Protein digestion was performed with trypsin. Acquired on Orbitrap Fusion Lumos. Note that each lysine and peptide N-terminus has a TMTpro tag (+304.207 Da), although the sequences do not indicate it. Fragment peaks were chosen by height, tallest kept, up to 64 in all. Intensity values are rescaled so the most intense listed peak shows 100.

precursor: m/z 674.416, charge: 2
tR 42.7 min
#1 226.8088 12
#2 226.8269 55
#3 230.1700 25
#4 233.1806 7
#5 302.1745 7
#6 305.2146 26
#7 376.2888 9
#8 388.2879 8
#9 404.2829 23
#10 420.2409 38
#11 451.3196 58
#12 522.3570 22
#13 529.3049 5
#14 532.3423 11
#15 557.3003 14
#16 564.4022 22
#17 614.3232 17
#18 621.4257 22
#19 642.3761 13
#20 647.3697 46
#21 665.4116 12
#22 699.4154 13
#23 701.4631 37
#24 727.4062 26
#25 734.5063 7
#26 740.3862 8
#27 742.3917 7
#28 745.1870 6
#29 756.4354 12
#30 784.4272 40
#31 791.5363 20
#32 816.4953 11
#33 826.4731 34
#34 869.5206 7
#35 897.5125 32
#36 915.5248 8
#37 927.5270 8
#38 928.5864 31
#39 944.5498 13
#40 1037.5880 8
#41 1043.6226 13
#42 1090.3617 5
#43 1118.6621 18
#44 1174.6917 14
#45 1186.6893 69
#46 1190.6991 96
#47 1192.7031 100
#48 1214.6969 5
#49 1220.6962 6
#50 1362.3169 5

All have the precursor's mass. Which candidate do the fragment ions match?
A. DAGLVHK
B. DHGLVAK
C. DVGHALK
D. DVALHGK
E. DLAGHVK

Option B: DHGLVAK.

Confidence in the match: secure, 99%
Assignments: y1 451.3196; y2 522.3570; y3 621.4257; y4 734.5063; y5 791.5363; y6 928.5864; b1 420.2409; b2 557.3003; b3 614.3232; b4 727.4062; b5 826.4731; b6 897.5125; a2 529.3049; a4 699.4154; a6 869.5206; p-H2O^2+ 665.4116; tag ion 305.2146